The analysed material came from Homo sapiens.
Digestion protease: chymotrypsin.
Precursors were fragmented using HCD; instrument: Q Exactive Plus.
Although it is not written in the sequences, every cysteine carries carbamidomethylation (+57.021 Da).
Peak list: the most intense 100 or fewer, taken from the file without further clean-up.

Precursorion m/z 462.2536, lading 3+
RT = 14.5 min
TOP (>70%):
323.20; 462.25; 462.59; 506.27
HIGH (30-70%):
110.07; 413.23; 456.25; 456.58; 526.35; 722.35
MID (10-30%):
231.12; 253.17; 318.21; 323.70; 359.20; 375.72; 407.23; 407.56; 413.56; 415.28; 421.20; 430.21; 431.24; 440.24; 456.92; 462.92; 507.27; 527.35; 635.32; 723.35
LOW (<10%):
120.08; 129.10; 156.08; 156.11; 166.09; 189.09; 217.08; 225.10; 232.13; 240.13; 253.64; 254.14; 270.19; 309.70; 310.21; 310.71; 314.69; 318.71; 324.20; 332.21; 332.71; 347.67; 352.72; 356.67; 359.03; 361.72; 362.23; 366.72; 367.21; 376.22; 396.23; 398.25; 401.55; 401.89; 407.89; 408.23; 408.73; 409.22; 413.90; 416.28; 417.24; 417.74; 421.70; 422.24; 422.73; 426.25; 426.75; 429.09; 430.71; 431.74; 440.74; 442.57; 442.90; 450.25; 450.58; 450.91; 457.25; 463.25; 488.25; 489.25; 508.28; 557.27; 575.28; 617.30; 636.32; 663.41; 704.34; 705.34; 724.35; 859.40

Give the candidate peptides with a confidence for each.
  LRQKHSEPSRF, 99%

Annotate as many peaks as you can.
H immonium = 110.07; F immonium = 120.08; y1 = 166.09; int. SE-CO = 189.09; int. SE = 217.08; int. HS = 225.10; b2-NH3 = 253.17; y4^2+ = 253.64; y4^2+ 13C = 254.14; b2 = 270.19; b5-H2O^2+ = 323.20; b5-H2O^2+ 13C = 323.70; b5-H2O^2+ 13C2 = 324.20; b5^2+ = 332.21; b5^2+ 13C = 332.71; b6-H2O^2+ = 366.72; b6^2+ = 375.72; b6^2+ 13C = 376.22; b3 = 398.25; y3 = 409.22; y7-H2O^2+ = 421.20; y7-H2O^2+ 13C = 421.70; y7^2+ = 430.21; y7^2+ 13C = 430.71; b7-H2O^2+ = 431.24; b7^2+ = 440.24; b7^2+ 13C = 440.74; prec-H2O^3+ = 456.25; prec-H2O^3+ 13C = 456.58; prec-H2O^3+ 13C2 = 456.92; prec-H2O^3+ 13C3 = 457.25; prec^3+ = 462.25; prec^3+ 13C = 462.59; prec^3+ 13C2 = 462.92; prec^3+ 13C3 = 463.25; y4-NH3 = 489.25; y4 = 506.27; y4 13C = 507.27; y4 13C2 = 508.28; b4 = 526.35; b4 13C = 527.35; y5-H2O = 617.30; y5 = 635.32; y5 13C = 636.32; b5 = 663.41; y6-H2O = 704.34; y6-H2O 13C = 705.34; y6 = 722.35; y6 13C = 723.35; y6 13C2 = 724.35; y7 = 859.40

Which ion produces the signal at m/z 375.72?
The annotation at m/z 375.72 is b6^2+, which stands for the first 6 residues (LRQKHS), charge 2+.

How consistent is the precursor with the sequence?
The theoretical value, m/z 462.2530, yields a relative error of +1.3 ppm.

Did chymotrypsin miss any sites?
Yes; the enzyme missed 1, after L1.